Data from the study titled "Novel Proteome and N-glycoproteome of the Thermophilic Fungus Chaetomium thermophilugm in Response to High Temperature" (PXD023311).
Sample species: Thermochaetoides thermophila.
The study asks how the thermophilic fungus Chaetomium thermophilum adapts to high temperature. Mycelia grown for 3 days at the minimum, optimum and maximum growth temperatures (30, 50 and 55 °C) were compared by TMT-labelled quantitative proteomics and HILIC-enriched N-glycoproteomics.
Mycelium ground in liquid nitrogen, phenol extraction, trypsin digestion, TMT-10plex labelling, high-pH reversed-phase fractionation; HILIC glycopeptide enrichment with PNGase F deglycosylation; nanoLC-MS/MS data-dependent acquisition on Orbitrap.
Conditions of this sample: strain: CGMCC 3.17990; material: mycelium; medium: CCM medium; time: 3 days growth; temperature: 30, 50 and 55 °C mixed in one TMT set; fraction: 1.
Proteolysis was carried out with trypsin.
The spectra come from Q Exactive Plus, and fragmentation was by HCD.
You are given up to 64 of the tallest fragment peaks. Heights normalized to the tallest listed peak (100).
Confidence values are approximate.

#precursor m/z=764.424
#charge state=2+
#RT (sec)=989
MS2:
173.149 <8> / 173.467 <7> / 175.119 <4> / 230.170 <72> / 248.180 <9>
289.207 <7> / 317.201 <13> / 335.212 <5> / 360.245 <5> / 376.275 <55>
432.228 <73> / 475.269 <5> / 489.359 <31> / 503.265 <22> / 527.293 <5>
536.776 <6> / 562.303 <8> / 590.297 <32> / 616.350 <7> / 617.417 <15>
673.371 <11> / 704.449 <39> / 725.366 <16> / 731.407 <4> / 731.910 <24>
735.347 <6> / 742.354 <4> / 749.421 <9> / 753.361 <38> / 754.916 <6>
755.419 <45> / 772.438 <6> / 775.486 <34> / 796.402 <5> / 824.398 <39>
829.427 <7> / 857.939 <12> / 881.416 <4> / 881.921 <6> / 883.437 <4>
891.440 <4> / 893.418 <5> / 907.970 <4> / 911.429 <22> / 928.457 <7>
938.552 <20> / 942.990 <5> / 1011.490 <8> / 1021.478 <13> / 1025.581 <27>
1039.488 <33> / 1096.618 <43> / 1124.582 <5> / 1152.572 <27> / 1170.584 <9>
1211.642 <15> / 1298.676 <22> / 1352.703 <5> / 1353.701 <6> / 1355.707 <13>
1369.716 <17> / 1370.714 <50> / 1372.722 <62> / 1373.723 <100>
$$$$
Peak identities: y1 +K[+229.1629] (376.28) | y2 +L (489.36) | y3 +Q (617.42) | y4 +S (704.45) | y5 +A (775.49) | y6 +Y (938.55) | y7 +S (1025.58) | y8 +A (1096.62) | y9 +D (1211.64) | b1 +[+229.1629]-S (317.20) | b2 +D (432.23) | b3 +A (503.27) | b4 +S (590.30) | b5 +Y (753.36) | b6 +A (824.40) | b7 +S (911.43) | b8 +Q (1039.49) | b9 +L (1152.57) | b5-H2O (735.35) | b7-H2O (893.42) | b8-H2O (1021.48) | a1 (289.21) | a3 (475.27) | a4 (562.30) | a5 (725.37) | a6 (796.40) | a7 (883.44) | a8 (1011.49) | a9 (1124.58) | parent-H2O++ (755.42) | tag ion (230.17)
Possible peptides:
#1 [+229.1629]-SDASYASQLK[+229.1629] - almost certain, 99%
Modifications: a TMT 6/10/11-plex tag on the N-terminus and a TMT 6/10/11-plex tag on K10
Chemical formula: C61[13C]8H112N14[15N]2O22
Intensity explained: 63%
Bond coverage: 9 of 9
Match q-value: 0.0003
From protein: Putative thiamin pyrophosphate binding protein (CTHT_0021400, G0S3I7)
Position in protein: 455-464
Taxon: Chaetomium thermophilum
Neutral mass: 1526.833 Da